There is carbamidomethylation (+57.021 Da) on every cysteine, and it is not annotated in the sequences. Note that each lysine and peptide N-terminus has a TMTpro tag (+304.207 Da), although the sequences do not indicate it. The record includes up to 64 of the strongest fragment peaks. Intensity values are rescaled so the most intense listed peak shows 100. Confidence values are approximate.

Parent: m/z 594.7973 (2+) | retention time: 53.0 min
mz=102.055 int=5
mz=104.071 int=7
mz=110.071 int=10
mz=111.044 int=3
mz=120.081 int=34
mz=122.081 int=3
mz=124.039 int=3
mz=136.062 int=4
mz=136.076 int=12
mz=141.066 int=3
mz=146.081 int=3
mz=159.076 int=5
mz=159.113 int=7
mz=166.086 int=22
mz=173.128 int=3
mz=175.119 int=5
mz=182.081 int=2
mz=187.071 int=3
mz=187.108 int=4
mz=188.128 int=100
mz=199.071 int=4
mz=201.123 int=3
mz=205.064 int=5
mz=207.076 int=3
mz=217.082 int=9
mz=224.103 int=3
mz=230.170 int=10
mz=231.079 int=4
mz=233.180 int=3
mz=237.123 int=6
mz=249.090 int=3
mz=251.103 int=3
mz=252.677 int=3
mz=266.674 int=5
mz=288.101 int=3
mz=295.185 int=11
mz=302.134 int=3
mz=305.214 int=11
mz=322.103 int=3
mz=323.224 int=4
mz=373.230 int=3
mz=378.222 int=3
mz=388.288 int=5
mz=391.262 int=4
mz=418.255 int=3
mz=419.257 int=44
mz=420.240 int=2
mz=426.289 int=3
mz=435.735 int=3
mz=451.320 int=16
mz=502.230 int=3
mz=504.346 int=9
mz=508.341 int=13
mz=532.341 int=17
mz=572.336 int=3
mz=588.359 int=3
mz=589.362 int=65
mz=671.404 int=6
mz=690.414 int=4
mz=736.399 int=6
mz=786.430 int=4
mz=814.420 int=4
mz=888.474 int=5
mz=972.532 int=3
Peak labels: 120.081 = immonium F; 166.086 = y1; 237.123 = y2; 305.214 = intact tag; 391.262 = a1; 419.257 = b1; 504.346 = a2; 532.341 = b2; 572.336 = b3-17; 589.362 = b3; 736.399 = b4; 888.474 = b6-64
Shortlist:
#1 NLGM(+15.99)TDAF: confident
Formula: C45[13C]7H82N10[15N]2O17S; Monoisotopic mass: 1187.5817 Da; Mass error: -1.4 ppm; Intensity explained: 40%; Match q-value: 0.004; From protein: Serpin B6 (SERPINB6, P35237); Location: 288-295; Protein's organism: Homo sapiens; Neutral mass: 1187.580 Da; Specificity: one end was not made by the enzyme

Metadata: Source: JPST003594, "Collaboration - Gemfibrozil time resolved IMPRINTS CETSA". In terms of species, the sample is from Homo sapiens. Sample details: strain: PC3; fraction: 5. The digesting enzyme was trypsin. Acquisition details: instrument Q Exactive, fragmentation HCD.